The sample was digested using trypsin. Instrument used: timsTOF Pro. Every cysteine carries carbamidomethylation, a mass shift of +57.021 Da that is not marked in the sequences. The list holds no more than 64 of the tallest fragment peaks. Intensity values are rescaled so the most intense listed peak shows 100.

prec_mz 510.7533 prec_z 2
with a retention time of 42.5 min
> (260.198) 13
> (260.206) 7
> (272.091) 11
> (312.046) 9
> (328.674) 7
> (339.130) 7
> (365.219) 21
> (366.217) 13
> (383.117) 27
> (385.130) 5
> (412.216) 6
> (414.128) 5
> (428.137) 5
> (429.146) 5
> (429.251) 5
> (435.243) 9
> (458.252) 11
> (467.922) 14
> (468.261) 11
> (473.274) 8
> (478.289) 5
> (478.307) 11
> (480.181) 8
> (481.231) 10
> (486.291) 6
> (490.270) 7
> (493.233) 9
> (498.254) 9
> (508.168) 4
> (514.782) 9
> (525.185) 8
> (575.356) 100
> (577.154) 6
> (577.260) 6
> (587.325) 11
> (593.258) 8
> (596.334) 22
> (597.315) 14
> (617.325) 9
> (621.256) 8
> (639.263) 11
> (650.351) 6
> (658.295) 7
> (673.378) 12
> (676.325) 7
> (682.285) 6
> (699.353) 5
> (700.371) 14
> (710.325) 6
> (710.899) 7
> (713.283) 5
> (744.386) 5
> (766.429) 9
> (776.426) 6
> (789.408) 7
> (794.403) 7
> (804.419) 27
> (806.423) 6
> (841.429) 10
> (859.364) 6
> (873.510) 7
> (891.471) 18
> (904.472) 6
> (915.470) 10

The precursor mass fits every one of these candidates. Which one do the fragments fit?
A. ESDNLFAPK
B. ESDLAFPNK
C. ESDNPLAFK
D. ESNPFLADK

Answer C: ESDNPLAFK. b and y ions matched in the spectrum: 3 for A, 2 for B, 5 for C and 2 for D.

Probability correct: 99%
Fragment matches: 575.36 y5, 804.42 y7, 365.22 y3, 891.47 y8, 639.26 b6-NH3, 478.31 y4, 525.19 b5-H2O, 429.25 int PLAF, 428.14 b4-H2O